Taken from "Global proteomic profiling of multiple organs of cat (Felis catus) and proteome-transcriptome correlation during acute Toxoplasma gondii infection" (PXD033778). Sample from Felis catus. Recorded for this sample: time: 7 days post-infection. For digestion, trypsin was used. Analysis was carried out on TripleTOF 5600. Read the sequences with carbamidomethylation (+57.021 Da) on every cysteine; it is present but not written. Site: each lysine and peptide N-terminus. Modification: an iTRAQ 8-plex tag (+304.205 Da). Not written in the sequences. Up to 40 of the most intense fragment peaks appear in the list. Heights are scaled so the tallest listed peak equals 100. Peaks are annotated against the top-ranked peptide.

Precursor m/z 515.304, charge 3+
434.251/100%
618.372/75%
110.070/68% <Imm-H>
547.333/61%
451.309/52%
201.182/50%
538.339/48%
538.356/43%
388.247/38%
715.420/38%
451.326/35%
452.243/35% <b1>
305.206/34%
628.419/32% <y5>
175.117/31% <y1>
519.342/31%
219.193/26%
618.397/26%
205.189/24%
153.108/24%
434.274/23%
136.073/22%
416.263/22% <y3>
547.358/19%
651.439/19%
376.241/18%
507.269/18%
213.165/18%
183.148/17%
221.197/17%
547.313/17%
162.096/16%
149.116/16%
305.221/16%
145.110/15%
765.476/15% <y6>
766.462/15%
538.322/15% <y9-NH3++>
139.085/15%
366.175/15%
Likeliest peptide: M(+15.99)VLDHLVIQR
Est. probability: 0.60
Lower-ranked matches: -
Observed mass: 1542.890 Da